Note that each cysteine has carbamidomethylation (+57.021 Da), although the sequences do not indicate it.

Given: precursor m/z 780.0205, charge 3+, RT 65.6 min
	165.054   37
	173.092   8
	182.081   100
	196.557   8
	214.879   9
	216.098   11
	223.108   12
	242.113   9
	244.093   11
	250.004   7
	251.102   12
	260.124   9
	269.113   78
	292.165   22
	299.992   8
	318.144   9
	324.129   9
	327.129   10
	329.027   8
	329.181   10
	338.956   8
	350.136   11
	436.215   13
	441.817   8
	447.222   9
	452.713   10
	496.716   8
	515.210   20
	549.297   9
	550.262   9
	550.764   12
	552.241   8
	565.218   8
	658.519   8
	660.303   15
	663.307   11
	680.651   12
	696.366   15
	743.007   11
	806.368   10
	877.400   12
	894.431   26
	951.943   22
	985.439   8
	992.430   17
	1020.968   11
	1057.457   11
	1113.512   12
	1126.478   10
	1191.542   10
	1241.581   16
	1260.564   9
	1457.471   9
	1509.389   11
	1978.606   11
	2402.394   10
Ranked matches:
1) GEYKPSGSADQASQQSLYTASY (90%)
Mods: none
Precursor mass error: -0.0 ppm
Matched intensity: 41%
Cleavages seen: 7 of 21
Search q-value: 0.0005
From protein: Fructose-bisphosphate aldolase B (aldob, P53447)
Species: Sparus aurata
Cleavage: one end was not made by the enzyme
Stretches of unproven order: G1-Y3, K4-S8, Q11-A12, S13-A20
Peak annotations:
- 182.081: y1
- 216.098: int. GSA
- 242.113: int. PSG
- 251.102: y2-H2O
- 260.124: int. TAS
- 269.113: y2
- 329.181: int. QSL
- 350.136: b3
- 496.716: b10++
- 515.210: int. PSGSAD
- 552.241: b11-NH3++
- 806.368: b8
- 877.400: b9
- 992.430: b10
- 1191.542: b12
- 1260.564: b13-H2O

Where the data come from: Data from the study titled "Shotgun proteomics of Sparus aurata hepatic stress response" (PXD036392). Sampled organism(s): Sparus aurata. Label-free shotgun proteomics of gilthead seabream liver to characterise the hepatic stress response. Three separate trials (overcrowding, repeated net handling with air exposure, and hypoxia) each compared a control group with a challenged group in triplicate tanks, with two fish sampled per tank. Recorded for this sample: material: liver; trial: overcrowding; time: 54 days. The peptides come from proteins digested with trypsin. The measurements were made on Q Exactive.